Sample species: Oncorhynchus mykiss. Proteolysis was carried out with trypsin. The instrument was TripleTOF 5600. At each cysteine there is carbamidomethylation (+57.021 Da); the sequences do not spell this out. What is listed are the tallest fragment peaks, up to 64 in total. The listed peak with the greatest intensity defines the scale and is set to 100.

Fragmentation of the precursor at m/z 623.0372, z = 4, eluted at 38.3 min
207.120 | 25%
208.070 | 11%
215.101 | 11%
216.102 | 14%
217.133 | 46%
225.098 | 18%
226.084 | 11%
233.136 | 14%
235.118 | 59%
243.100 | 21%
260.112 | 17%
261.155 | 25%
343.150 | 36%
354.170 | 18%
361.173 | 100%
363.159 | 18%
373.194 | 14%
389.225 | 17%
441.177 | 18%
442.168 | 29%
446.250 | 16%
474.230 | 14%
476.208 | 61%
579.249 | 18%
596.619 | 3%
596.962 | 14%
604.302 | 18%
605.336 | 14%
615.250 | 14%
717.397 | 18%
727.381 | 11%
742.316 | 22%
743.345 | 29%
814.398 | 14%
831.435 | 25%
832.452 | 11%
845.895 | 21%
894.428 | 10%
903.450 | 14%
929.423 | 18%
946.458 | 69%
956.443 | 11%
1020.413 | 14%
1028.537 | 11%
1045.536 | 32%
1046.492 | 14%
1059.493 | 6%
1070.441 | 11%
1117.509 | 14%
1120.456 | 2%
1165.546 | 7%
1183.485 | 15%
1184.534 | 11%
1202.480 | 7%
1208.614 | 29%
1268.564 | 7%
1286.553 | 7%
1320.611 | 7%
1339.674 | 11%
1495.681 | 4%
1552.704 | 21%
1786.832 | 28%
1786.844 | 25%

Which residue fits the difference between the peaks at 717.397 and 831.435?
A residue mass of 114.043, that of asparagine (N), matches the observed gap of 114.038.

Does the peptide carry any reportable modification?
No reportable modification.

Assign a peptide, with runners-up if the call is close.
IMQNTDPHSQEYVDNLKDEGR
P(correct): 0.99

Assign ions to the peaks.
- y4, 476.208
- y5, 604.302
- y6, 717.397
- y7, 831.435
- y8, 946.458
- y9, 1045.536
- y10, 1208.614
- y13, 1552.704
- y15, 1786.832
- b3, 373.194
- y7-NH3, 814.398
- y8-NH3, 929.423
- y11-NH3, 1320.611
- a2, 217.133
- int(PHSQEY), 742.316

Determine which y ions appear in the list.
y4, y5, y6, y7, y8, y9, y10, y13 and y15.

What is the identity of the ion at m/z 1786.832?
The ion observed at m/z 1786.832 is y15. It represents the last 15 residues (PHSQEYVDNLKDEGR), charge 1+.

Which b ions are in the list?
b3.